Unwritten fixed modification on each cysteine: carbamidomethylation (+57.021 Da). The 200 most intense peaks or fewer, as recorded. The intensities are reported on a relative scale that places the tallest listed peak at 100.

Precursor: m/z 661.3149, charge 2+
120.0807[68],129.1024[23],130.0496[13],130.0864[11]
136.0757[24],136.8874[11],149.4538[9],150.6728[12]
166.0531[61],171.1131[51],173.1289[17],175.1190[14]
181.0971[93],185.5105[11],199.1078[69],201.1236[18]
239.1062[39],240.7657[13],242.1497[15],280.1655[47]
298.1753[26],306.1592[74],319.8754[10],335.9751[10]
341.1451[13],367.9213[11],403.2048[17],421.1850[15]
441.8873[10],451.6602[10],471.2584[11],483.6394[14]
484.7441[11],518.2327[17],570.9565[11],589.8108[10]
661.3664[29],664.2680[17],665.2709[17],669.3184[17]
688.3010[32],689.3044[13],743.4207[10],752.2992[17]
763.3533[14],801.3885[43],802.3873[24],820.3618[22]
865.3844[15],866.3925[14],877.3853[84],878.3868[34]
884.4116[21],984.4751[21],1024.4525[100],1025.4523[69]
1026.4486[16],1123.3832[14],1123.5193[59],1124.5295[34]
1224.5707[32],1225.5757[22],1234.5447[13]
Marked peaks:
  175.1190 y1
  306.1592 y2
  421.1850 y3
  664.2680 y5
  820.3618 y7
  877.3853 y8
  1024.4525 y9
  1123.5193 y10
  1224.5707 y11
  199.1078 b2
  298.1753 b3
  181.0971 b2-H2O
  280.1655 b3-H2O
  884.4116 b9-NH3
  171.1131 a2
  173.1289 TV-CO internal
  201.1236 TV internal
  120.0807 imm. F
  878.3868 y8 isotope
  1025.4523 y9 isotope
  1026.4486 y9 2nd isotope
  1124.5295 y10 isotope
  1225.5757 y11 isotope
Possible peptides:
1) PTVFGGVQDDMR	0.99
Mass error: +1.5 ppm; Share of listed intensity explained: 59%; Cleavages seen: 9 of 11; Precursor neutral mass: 1320.615 Da; Residues the ladder does not order: G6-V7, Q8-D9

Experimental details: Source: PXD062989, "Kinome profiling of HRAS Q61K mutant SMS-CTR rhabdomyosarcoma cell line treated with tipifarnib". The sample comes from Homo sapiens. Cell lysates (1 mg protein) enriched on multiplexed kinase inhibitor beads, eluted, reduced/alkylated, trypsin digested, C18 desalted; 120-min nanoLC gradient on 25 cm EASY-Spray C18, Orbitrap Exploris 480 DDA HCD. Experimental condition: strain: SMS-CTR; material: rhabdomyosarcoma cell line; genotype: HRAS Q61K mutant; extract: multiplexed kinase inhibitor bead enrichment. Digestion was done with trypsin. For these spectra the fragmentation method was HCD.